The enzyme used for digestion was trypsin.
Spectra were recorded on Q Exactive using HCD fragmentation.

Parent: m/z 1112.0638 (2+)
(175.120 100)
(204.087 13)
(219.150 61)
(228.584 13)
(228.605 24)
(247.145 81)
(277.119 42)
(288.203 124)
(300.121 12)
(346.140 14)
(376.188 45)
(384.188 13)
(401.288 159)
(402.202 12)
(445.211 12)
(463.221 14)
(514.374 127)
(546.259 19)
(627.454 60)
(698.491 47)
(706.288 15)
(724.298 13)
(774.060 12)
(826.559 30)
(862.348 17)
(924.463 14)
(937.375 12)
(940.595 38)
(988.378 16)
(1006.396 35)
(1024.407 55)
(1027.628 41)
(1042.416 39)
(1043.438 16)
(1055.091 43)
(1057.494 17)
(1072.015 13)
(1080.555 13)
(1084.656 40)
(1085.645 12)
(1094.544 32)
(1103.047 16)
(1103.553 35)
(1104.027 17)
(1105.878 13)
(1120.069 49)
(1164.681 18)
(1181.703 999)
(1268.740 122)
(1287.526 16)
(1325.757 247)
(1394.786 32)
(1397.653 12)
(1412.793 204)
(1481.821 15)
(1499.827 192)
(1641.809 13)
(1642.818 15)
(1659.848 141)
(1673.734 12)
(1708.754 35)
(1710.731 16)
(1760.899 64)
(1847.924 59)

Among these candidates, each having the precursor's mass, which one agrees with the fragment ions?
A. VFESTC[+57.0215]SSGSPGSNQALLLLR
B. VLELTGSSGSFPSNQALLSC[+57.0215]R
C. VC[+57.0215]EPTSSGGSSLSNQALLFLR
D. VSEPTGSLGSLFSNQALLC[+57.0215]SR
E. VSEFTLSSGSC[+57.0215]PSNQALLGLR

Select A (VFESTC[+57.0215]SSGSPGSNQALLLLR).

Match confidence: near certain, 99%
Fragment matches:
y1: 175.120
a2: 219.150
b2: 247.145
internal FE: 277.119
y2: 288.203
b3: 376.188
y3: 401.288
b4-H2O: 445.211
b4: 463.221
y4: 514.374
b5-H2O: 546.259
y5: 627.454
y6: 698.491
b6-H2O: 706.288
b6: 724.298
y7: 826.559
y18²⁺: 924.463
b9-H2O: 937.375
y8: 940.595
b10-H2O: 1024.407
y9: 1027.628
b10: 1042.416
y10: 1084.656
precursor-H2O²⁺: 1103.047
precursor-NH3²⁺: 1103.553
y11-NH3: 1164.681
y11: 1181.703
y12: 1268.740
y13: 1325.757
y14-H2O: 1394.786
y14: 1412.793
y15-H2O: 1481.821
y15: 1499.827
y16-NH3: 1642.818
y16: 1659.848
y17: 1760.899
y18: 1847.924